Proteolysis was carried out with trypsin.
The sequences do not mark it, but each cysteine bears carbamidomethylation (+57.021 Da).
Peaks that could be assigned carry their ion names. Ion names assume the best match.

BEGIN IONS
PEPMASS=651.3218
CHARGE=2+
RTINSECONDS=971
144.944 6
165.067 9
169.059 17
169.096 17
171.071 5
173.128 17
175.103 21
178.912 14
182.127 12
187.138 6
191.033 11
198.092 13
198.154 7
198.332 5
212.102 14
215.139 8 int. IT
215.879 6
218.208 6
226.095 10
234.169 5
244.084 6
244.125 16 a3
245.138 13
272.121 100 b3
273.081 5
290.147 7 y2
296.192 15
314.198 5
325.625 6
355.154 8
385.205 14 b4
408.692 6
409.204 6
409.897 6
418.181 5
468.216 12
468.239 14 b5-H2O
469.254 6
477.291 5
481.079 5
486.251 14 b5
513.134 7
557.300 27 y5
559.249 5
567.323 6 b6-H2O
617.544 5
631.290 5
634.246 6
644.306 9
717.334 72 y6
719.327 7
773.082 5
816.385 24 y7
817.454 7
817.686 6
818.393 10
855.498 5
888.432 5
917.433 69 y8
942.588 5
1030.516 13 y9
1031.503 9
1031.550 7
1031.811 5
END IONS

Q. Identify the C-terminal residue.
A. R, that is, arginine.

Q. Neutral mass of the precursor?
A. 1300.629 Da, found by subtracting 1.00728 from the m/z and multiplying the difference by 2.

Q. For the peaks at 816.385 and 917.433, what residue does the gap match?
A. The observed gap, 101.048, agrees with the residue mass of threonine (T), 101.048.

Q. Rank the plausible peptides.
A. DGVITVCGPLDR (secure)

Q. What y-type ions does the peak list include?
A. y2, y5, y6, y7, y8 and y9.

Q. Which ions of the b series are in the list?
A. b3, b4 and b5.

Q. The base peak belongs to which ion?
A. The ion at m/z 272.121 is b3, corresponding to the first 3 residues (DGV), charge 1+.